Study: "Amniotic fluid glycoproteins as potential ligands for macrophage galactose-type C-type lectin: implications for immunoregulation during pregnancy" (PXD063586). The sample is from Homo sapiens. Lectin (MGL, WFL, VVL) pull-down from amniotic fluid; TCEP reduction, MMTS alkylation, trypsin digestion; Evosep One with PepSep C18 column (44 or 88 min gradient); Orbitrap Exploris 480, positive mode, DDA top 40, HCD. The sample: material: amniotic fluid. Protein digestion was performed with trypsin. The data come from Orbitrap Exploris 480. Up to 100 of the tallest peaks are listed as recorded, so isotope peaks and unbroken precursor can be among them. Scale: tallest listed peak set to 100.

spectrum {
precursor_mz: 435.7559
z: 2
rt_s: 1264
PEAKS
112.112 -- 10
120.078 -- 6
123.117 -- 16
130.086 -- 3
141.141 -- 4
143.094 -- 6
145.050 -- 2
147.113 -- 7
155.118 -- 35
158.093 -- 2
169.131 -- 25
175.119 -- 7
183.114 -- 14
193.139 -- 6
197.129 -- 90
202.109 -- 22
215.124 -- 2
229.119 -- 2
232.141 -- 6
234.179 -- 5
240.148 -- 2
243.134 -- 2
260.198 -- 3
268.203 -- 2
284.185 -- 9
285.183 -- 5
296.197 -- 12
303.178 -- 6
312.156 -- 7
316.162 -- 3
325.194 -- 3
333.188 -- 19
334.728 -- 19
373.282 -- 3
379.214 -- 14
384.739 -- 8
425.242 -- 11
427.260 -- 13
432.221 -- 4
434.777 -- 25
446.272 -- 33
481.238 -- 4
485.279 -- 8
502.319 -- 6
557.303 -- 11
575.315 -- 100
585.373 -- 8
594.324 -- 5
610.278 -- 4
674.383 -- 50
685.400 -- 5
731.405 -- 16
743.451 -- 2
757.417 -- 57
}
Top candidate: (+26)-IGVELTGR [85%] or something unlisted [15%]
Modifications: an acetaldehyde adduct on the N-terminus
Explained intensity: 54%
Bond coverage: 7 of 7
From protein: Apolipoprotein B-100 (APOB, P04114)
Protein's organism: Homo sapiens
Neutral mass: 869.497 Da
Order not shown by the fragments: none
Annotated peaks: 112.112 is a_1, 158.093 is y_1-NH3, 169.131 is a_2, 175.119 is y_1, 197.129 is b_2, 215.124 is y_4-NH3²⁺, 229.119 is VE internal, 232.141 is y_2, 243.134 is EL internal, 268.203 is a_3, 296.197 is b_3, 316.162 is y_3-NH3, 333.188 is y_3, 425.242 is b_4, 446.272 is y_4, 557.303 is y_5-H2O, 575.315 is y_5, 674.383 is y_6, 731.405 is y_7